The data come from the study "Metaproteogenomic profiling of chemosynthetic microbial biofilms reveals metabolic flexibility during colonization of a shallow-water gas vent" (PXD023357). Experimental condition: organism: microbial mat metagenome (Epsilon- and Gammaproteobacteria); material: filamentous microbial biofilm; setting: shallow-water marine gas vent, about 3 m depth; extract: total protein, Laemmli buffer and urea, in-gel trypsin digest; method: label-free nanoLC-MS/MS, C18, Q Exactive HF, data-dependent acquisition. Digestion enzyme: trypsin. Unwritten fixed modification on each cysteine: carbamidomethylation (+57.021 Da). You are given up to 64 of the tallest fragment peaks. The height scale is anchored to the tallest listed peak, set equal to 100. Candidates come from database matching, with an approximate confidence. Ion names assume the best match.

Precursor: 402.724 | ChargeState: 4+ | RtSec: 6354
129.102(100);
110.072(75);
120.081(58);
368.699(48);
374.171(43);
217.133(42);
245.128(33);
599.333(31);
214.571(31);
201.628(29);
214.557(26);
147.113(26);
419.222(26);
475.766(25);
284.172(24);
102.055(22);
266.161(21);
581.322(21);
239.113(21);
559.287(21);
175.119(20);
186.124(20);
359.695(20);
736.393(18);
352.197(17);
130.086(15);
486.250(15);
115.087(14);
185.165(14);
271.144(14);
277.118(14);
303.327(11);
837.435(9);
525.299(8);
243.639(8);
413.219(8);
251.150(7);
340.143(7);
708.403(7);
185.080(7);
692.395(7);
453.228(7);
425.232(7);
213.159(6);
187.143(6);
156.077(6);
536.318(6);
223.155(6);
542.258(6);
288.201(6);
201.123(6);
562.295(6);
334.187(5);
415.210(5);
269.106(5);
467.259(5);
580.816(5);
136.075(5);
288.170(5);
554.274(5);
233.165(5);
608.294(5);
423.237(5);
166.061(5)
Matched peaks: 102.06 = Imm-E, 110.07 = Imm-H, 120.08 = Imm-F, 129.10 = y1-H2O, 130.09 = y1-NH3, 147.11 = y1, 185.17 = int(VL-CO), 186.12 = b2, 213.16 = int(VL), 217.13 = int(PF-CO), 223.16 = int(HL-CO), 239.11 = int(TH), 245.13 = int(PF), 251.15 = int(HL), 266.16 = y2-H2O, 269.11 = int(MH), 271.14 = b5-H2O^2+, 277.12 = int(FE), 284.17 = y2, 334.19 = int(LTH-H2O), 340.14 = int(AMH), 352.20 = int(LTH), 368.70 = y6^2+, 374.17 = int(PFE), 413.22 = b4-NH3, 415.21 = y3, 419.22 = y7^2+, 423.24 = int(THLA), 453.23 = int(HLAM), 475.77 = y8^2+, 486.25 = y4, 525.30 = y9^2+, 542.26 = b5-NH3, 559.29 = b5, 580.82 = y10-H2O^2+, 599.33 = y5, 736.39 = y6, 837.44 = y7
ID: GKPFEVLTHLAMHK
How sure: 99%
Chemical formula: C74H118N20O18S
Backbone bonds with an ion: 10 of 13
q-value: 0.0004
Order not fixed by the main ion series: G1-K2, P3-E5